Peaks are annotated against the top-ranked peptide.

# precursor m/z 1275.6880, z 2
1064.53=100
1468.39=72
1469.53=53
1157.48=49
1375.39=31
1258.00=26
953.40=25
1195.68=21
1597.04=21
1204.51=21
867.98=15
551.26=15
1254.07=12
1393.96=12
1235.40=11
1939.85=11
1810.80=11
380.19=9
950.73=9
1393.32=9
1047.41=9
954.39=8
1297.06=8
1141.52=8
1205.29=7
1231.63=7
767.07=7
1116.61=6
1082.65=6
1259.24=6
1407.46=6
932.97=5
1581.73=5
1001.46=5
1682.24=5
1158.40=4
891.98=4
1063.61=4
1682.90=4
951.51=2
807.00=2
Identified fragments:
y8 953.40
y10 +GF 1157.48
y13 +PTI 1468.39
y14 +I 1581.73
y15 +T 1682.90
b7 767.07
b8 +T 867.98
b13 1393.32
b17 1810.80
b18 +E 1939.85
y17-H2O++ 932.97
b5-H2O 551.26
b10-H2O 1064.53
y19-H2O++ or y19-NH3++ 1047.41
y8 M+1 954.39
y10 M+1 1158.40
y13 M+1 1469.53
Peptide: [+42.0106]-LQVGEVVTTIPTIGFNVETVTYK [doubtful, 35%] or none of these [leaning, 65%]
Neutral mass: 2549.361 Da

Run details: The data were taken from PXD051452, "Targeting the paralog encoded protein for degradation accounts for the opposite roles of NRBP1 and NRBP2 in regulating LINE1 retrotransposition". Sample origin: Homo sapiens. Sample conditions: strain: MCF-7; material: cells; extract: immunoprecipitate, in-gel trypsin digest. Digestion enzyme: trypsin. Fragment tolerance: 0.5 m/z.